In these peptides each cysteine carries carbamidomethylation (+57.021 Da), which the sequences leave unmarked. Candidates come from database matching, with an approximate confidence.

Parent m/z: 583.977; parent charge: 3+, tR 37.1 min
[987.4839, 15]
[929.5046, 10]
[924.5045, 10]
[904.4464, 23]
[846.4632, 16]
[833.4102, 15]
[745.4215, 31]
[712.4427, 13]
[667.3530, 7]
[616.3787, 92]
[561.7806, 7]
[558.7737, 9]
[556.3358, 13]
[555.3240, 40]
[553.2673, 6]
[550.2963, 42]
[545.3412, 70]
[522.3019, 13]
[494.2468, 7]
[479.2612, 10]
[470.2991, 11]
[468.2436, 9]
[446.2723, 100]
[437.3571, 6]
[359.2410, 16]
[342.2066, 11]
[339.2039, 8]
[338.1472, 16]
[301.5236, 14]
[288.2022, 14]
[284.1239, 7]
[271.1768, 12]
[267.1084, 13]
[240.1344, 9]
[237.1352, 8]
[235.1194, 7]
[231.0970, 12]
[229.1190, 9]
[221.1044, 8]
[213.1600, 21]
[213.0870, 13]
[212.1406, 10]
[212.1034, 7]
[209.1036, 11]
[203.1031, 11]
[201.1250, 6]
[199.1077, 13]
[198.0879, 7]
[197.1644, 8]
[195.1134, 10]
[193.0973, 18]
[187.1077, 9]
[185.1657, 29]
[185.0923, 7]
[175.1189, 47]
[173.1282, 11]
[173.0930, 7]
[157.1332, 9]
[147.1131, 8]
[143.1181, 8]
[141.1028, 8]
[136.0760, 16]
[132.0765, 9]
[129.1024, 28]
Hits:
1. VIEHAPEGATEAVSALR [99%]
Modified residues: none | Elemental formula: C75H124N22O26 | Share of listed intensity explained: 66% | Bond coverage: 13 of 16 | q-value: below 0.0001 | Measured neutral mass: 1748.909 Da
Ions assigned:
- internal AT, 173.0930
- y1, 175.1189
- a2, 185.1657
- internal VS, 187.1077
- internal TE-CO, 203.1031
- internal HA, 209.1036
- internal TE-H2O, 213.0870
- b2, 213.1600
- internal TE, 231.0970
- b4++, 240.1344
- internal EH, 267.1084
- y2-NH3, 271.1768
- internal PEG, 284.1239
- y2, 288.2022
- internal EHA, 338.1472
- b3, 342.2066
- y3, 359.2410
- y4, 446.2723
- b4, 479.2612
- b10-H2O++, 494.2468
- a5, 522.3019
- y5, 545.3412
- b5, 550.2963
- b11-H2O++, 558.7737
- y6, 616.3787
- y7, 745.4215
- b8, 833.4102
- y8, 846.4632
- b9, 904.4464
- b10-H2O, 987.4839

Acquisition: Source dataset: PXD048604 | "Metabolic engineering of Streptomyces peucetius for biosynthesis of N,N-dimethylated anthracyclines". Material from Streptomyces peucetius subsp. caesius was analysed. Enzyme used for proteolysis: trypsin. For these measurements the instrument was Q Exactive HF and fragmentation was done by HCD.